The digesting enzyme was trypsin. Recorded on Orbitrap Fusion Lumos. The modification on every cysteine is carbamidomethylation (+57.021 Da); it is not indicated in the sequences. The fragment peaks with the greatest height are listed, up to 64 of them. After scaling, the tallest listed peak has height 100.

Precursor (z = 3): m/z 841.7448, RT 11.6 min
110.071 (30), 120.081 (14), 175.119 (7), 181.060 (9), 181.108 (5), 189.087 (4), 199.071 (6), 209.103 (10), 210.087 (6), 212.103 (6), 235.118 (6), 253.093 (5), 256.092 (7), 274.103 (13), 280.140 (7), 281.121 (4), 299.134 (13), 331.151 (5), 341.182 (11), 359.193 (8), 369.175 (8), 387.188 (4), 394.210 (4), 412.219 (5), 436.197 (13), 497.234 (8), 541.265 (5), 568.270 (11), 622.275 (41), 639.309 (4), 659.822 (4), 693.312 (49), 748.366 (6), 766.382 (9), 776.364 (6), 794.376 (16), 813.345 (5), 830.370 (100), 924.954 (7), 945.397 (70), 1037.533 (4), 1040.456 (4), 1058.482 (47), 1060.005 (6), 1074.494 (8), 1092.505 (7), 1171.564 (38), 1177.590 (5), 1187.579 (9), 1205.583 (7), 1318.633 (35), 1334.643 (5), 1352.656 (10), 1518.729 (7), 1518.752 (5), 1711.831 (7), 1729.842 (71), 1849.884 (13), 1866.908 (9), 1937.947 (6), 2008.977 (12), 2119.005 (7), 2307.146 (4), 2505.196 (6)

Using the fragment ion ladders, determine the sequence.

Since the precursor at m/z 841.7448 has charge 3+, its neutral mass is 2522.213 Da.

y ladder (C-terminus first), start = water + proton (19.018):
y1 175.119: +156.101 = R
y3 436.197: +261.078 = maybe C(+57.02) + T, or M(+15.99) + N; order not shown
y4 622.275: +186.078 = W
y5 693.312: +71.037 = A
y6 830.370: +137.058 = H
y7 945.397: +115.027 = D
y8 1058.482: +113.085 = L/I
y9 1171.564: +113.082 = L/I
y10 1318.633: +147.069 = F
y12 1518.752: +200.119 = maybe L/I + S, or T + V; order not shown
y14 1729.842: +211.090 = maybe N + P; order not shown
y15 1866.908: +137.066 = H
y16 1937.947: +71.039 = A
y17 2008.977: +71.030 = A
y? 2307.146: +298.169 = residues not identified by this step
MH+ - last y ion: 216.07 = maybe D + T, or E + S; order not shown

b series (read from the N-terminus; start 1.007, a proton):
b? 274.103: +273.096 = maybe C(+57.02) + L/I, or S + W; order not shown
b? 387.188: +113.085 = L/I
b? 794.376: +407.188 = residues not identified by this step
b? 1092.505: +298.129 = residues not identified by this step
b? 1205.583: +113.078 = L/I
b? 1352.656: +147.073 = F

From b 274.103, y 2307.146 and the neutral mass: 57.02 = G
From b 387.188, y 2008.977 and the neutral mass: 128.06 = Q
From b 1092.505, y 1518.752 and the neutral mass: 87.03 = S

That gives (216.07 Da)GLQAAH(211.090 Da)SLFLLDHAW(261.078 Da)R; these steps do not settle the rest. Leu and Ile weigh the same, so both are written L.

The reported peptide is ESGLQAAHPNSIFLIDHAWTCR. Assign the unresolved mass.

216.07 = ES (calculated 216.075)
211.090 = PN (calculated 211.096)
261.078 = TC[+57.0215] (calculated 261.078)
Calculated mass 2522.212 Da; observed 2522.213 Da.

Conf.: very strong, 99%
Fragment assignments:
* 830.370 = y6
* 1729.842 = y14
* 945.397 = y7
* 693.312 = y5
* 1058.482 = y8
* 622.275 = y4
* 1171.564 = y9
* 1318.633 = y10
* 110.071 = immonium H
* 794.376 = b8
* 120.081 = immonium F
* 274.103 = b3
* 299.134 = int(PNS)
* 1849.884 = y15-NH3
* 436.197 = y3
* 2008.977 = y17
* 568.270 = b6-H2O
* 209.103 = int(AH)
* 1352.656 = b13
* 766.382 = a8
* 1866.908 = y15
* 1187.579 = b12-H2O
* 1074.494 = b11-H2O
* 369.175 = b4-H2O
* 359.193 = a4
* 497.234 = b5-H2O
* 1092.505 = b11
* 256.092 = b3-H2O
* 280.140 = int(AAH)
* 924.954 = y15-H2O 2+
* 1711.831 = y14-H2O
* 1205.583 = b12
* 175.119 = y1
* 235.118 = int(HP)
* 1937.947 = y16
* 776.364 = b8-H2O
* 210.087 = y3-NH3 2+
* 199.071 = b2-H2O
* 212.103 = int(PN)
* 1177.590 = a12
* 412.219 = int(PNSI)
* 1334.643 = b13-H2O
* 253.093 = int(DH)
* 181.108 = int(AH-CO)
* 813.345 = y6-NH3
* 1518.752 = y12
* 189.087 = a2
* 281.121 = int(PNS-H2O)
* 639.309 = b7-H2O
* 659.822 = y10 2+
* 387.188 = b4
* 2307.146 = y20